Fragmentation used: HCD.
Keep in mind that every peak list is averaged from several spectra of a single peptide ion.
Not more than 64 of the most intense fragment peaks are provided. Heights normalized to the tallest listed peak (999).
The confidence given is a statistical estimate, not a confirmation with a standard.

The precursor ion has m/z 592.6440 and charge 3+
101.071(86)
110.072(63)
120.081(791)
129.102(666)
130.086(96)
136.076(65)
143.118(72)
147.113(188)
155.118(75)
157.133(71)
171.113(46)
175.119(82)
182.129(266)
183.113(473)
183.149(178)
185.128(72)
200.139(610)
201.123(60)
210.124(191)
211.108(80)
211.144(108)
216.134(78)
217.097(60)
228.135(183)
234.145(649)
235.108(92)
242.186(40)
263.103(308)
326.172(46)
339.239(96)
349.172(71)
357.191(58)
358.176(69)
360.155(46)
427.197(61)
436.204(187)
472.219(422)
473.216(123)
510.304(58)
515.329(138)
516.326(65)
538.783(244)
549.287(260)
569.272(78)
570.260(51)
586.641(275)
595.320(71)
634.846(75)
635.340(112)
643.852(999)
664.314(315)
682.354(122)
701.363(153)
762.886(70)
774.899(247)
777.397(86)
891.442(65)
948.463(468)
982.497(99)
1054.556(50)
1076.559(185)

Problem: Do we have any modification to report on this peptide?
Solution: Nope.

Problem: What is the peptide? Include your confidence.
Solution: QVFDPLKGNIDLSDSK (high)

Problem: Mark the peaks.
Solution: 147.11 [y1], 234.15 [y2], 349.17 [y3], 436.20 [y4], 549.29 [y5], 664.31 [y6], 777.40 [y7], 891.44 [y8], 948.46 [y9], 1076.56 [y10], 538.78 [y10 2+], 595.32 [y11 2+], 643.85 [y12 2+], 701.36 [y13 2+], 774.90 [y14 2+], 228.14 [b2], 129.10 [y1-H2O], 130.09 [y1-NH3], 216.13 [y2-H2O], 634.85 [y12-H2O 2+], 635.34 [y12-NH3 2+], 210.12 [b2-H2O], 211.11 [b2-NH3], 357.19 [b3-H2O], 358.18 [b3-NH3], 472.22 [b4-H2O], 569.27 [b5-H2O], 570.26 [b5-NH3], 682.35 [b6-H2O], 982.50 [b9-NH3], 762.89 [b14-H2O 2+], 101.07 [a1], 200.14 [a2], 586.64 [precursor-H2O 3+], 183.11 [int LS-H2O], 183.15 [int PL-CO], 201.12 [int LS], 211.14 [int PL], 235.11 [int FD-CO], 242.19 [int LK], 263.10 [int FD], 326.17 [int DPL], 339.24 [int PLK], 360.16 [int FDP], 510.30 [int PLKGN], 120.08 [F immonium], 473.22 [b4-H2O 13C]

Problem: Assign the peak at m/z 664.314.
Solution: The peak at m/z 664.314 is the ion y6, which here means the last 6 residues (DLSDSK), charge 1+.